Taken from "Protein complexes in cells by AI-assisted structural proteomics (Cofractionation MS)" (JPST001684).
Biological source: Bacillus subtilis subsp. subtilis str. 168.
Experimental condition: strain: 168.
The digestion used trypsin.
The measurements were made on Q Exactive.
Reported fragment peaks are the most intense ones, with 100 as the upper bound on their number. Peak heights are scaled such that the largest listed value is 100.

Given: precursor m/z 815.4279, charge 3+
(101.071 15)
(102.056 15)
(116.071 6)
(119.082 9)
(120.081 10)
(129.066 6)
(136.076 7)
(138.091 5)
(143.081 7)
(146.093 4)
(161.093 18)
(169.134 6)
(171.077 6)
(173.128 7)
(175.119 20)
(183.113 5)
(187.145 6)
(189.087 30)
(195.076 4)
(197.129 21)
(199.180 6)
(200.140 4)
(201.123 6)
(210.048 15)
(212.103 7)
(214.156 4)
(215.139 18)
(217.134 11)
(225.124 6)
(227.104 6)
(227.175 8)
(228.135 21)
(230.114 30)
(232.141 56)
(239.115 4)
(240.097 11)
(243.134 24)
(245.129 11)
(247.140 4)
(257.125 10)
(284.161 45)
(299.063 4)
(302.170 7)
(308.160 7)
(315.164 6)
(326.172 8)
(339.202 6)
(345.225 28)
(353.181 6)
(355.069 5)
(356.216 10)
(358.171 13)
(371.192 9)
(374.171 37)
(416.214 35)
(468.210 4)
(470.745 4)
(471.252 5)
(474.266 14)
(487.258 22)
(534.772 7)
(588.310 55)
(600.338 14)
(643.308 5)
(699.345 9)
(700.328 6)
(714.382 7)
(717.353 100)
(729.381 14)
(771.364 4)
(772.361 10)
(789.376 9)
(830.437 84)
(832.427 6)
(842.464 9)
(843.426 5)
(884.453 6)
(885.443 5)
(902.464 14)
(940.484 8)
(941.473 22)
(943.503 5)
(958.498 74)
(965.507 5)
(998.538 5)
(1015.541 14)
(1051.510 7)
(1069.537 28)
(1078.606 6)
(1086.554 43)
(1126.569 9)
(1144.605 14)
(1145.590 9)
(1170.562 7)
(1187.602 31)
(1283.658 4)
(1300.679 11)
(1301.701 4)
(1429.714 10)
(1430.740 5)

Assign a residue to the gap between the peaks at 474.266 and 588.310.
Here the gap is 114.044, a match for asparagine (N) with its residue mass of 114.043.

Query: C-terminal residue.
Arginine, i.e. R.

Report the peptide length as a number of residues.
21 residues in total.

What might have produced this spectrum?
1. TSLNPFELLELTQQIENELGR [0.99]

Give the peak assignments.
101.071 (immonium Q), 102.056 (immonium E), 120.081 (immonium F), 161.093 (a2), 171.077 (b2-H2O), 173.128 (internal SL-CO), 175.119 (y1), 183.113 (internal SL-H2O), 187.145 (internal LT-CO), 189.087 (b2), 197.129 (internal LT-H2O), 199.180 (internal LL-CO), 200.140 (internal LN-CO), 201.123 (internal SL), 212.103 (internal NP), 215.139 (internal LT), 217.134 (internal PF-CO), 225.124 (internal EL-H2O), 227.175 (internal LL), 228.135 (internal LN), 230.114 (internal TQ), 232.141 (y2), 243.134 (internal EL), 245.129 (internal PF), 257.125 (internal QQ), 284.161 (b3-H2O), 302.170 (b3), 315.164 (internal SLN), 345.225 (y3), 353.181 (internal QIE-H2O), 356.216 (internal ELL), 358.171 (internal TQQ), 371.192 (internal QIE), 374.171 (internal PFE), 416.214 (b4), 470.745 (y8-H2O 2+), 474.266 (y4), 487.258 (internal PFEL), 534.772 (y9-H2O 2+), 588.310 (y5), 600.338 (internal PFELL), 643.308 (b6-NH3), 699.345 (y6-H2O), 700.328 (y6-NH3), 717.353 (y6), 729.381 (internal PFELLE), 771.364 (b7-H2O), 789.376 (b7), 830.437 (y7), 884.453 (b8-H2O), 885.443 (b8-NH3), 902.464 (b8), 940.484 (y8-H2O), 941.473 (y8-NH3), 958.498 (y8), 1015.541 (b9), 1069.537 (y9-NH3), 1086.554 (y9), 1126.569 (b10-H2O), 1187.602 (y10), 1283.658 (y11-NH3), 1300.679 (y11), 1429.714 (y12)

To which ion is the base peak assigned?
The ion at m/z 717.353 is y6, corresponding to the last 6 residues (ENELGR), charge 1+.

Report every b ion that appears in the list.
b2, b3, b4, b7, b8 and b9.

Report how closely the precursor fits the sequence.
Referenced to the computed m/z of 815.4271, the error is +1.0 ppm.